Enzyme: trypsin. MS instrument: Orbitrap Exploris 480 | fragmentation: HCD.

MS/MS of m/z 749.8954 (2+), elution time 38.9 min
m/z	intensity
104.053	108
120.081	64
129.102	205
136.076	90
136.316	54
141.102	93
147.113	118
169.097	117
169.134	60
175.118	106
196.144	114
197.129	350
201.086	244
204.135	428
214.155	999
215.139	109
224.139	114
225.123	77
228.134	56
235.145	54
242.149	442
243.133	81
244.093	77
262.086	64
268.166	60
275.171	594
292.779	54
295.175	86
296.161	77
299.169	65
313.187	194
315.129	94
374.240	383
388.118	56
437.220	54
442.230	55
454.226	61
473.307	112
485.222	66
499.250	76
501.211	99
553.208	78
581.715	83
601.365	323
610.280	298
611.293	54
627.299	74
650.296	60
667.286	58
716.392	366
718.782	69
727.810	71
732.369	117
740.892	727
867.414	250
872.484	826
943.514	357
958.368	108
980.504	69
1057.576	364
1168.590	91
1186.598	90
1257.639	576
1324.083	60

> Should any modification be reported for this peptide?
No, there is none to report.

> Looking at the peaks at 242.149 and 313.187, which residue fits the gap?
The difference is 71.038, which corresponds to alanine (A), residue mass 71.037.

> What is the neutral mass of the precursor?
Taking the proton mass 1.00728 off the m/z and then multiplying by 2 gives 1497.776 Da.

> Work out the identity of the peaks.
214.155 (a2); 872.484 (y10); 740.892 (p-H2O(2+)); 275.171 (y3); 1257.639 (y14); 242.149 (b2); 204.135 (y2); 374.240 (y4); 716.392 (y8); 943.514 (y11); 601.365 (y7); 610.280 (b6-NH3); 201.086 (int. AE); 129.102 (y1-H2O); 313.187 (b3); 147.113 (y1); 224.139 (b2-H2O); 473.307 (y5); 315.129 (int. AEN); 1168.590 (y13-H2O); 1186.598 (y13); 295.175 (b3-H2O); 244.093 (int. EN); 296.161 (b3-NH3); 225.123 (b2-NH3); 228.134 (int. AGV); 442.230 (b4)

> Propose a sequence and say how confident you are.
#1 QIAENAGVDGAVVAGK (0.99)

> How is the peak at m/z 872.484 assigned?
Peak m/z 872.484 -> y10: the last 10 residues (GVDGAVVAGK), charge 1+.

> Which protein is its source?
Chaperonin GroEL (groEL1, A1B877), residues 453 to 468.